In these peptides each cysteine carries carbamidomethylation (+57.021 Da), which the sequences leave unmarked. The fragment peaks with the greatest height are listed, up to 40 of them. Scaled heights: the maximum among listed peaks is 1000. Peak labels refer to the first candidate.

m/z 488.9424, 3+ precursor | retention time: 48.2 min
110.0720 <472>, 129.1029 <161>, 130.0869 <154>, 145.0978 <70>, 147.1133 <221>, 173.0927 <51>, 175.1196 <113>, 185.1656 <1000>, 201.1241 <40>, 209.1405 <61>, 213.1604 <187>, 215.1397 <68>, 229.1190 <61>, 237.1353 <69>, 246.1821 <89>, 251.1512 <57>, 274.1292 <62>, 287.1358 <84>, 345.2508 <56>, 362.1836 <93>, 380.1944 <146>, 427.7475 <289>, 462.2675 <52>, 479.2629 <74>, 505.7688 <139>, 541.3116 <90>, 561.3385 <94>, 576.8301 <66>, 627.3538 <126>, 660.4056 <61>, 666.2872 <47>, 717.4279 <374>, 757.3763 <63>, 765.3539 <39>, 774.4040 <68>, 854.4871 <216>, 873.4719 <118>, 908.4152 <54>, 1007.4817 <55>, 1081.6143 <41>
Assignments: {"y(1) +K": 147.1133, "y(2) +V": 246.1821, "y(3) +V": 345.2508, "y(7)": 774.4040, "y(8) +V": 873.4719, "y(9)++ +H": 505.7688, "b(2) +LV": 213.1604, "y(1)-H2O": 129.1029, "y(1)-NH3": 130.0869, "y(7)-NH3": 757.3763, "a(2)": 185.1656, "int(VE-CO)": 201.1241, "int(HV-CO)": 209.1405, "int(VE)": 229.1190, "int(HV)": 237.1353, "int(IH)": 251.1512, "int(EIH-H2O)": 362.1836, "int(EIH)": 380.1944, "int(VEIH)": 479.2629, "immonium H": 110.0720}
Leading candidate: LVEIHVQEGDVVK [secure, 99%]
Modified residues: none
Elemental formula: C65H109N17O21
Monoisotopic mass: 1463.7984 Da
Explained intensity: 62%
Measured neutral mass: 1463.805 Da

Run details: Species listed for the study: Candidatus Kuenenia stuttgartensis and Candidatus Brocadia sapporoensis. Recorded for this sample: material: enrichment culture biomass. Digestion protease: trypsin. Instrument and fragmentation method: Q Exactive, HCD.